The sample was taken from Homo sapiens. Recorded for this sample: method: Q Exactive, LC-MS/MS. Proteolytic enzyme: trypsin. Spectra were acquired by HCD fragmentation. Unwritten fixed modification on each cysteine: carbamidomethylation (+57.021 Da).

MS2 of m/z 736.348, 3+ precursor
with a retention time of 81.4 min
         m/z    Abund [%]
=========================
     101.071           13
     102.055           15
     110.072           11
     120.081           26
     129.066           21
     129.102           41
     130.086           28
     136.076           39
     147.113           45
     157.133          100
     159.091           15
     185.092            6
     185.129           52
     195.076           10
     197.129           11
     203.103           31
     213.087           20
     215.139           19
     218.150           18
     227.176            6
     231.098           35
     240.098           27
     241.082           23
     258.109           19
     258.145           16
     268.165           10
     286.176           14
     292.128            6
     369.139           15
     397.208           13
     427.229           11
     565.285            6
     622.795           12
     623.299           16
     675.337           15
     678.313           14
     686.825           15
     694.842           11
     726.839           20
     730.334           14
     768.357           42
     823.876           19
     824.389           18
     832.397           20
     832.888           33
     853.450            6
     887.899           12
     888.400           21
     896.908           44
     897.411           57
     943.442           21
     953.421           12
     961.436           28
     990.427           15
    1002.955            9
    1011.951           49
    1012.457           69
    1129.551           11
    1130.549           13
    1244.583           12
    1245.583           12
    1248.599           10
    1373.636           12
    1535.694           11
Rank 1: ALTEEQYQDFESRYTQAK (prob. 99%)
PTMs: none; Monoisotopic mass: 2206.0178 Da; Explained intensity: 79%; Cleavages seen: 11 of 17; Species: Homo sapiens; Measured neutral mass: 2206.022 Da
Ions assigned: y1+ (147.113), y2+ (218.150), y7+ (853.450), y7++ (427.229), y9+ (1129.551), y9++ (565.285), y10+ (1244.583), y10++ (622.795), y11++ (686.825), y12+ (1535.694), y12++ (768.357), y13++ (832.397), y14++ (896.908), y15++ (961.436), y16++ (1011.951), b2+ (185.129), b3+ (286.176), y1-H2O+ (129.102), y1-NH3+ (130.086), y11-NH3++ (678.313), y13-NH3++ (823.876), y14-H2O++ (887.899), y14-NH3++ (888.400), y16-H2O++ (1002.955), b3-H2O+ (268.165), b4-H2O+ (397.208), a2+ (157.133), prec-H2O+++ (730.334), internal LT-H2O (197.129), internal TE-CO (203.103), internal TE-H2O (213.087), internal LT (215.139), internal TE (231.098), internal EQ-H2O (240.098), internal EQ (258.109), internal QY (292.128), imm. Q (101.071), imm. E (102.055), imm. F (120.081), imm. Y (136.076), y10++ iso1 (623.299), y14++ iso1 (897.411), y16++ iso1 (1012.457), y9+ iso1 (1130.549), y10+ iso1 (1245.583)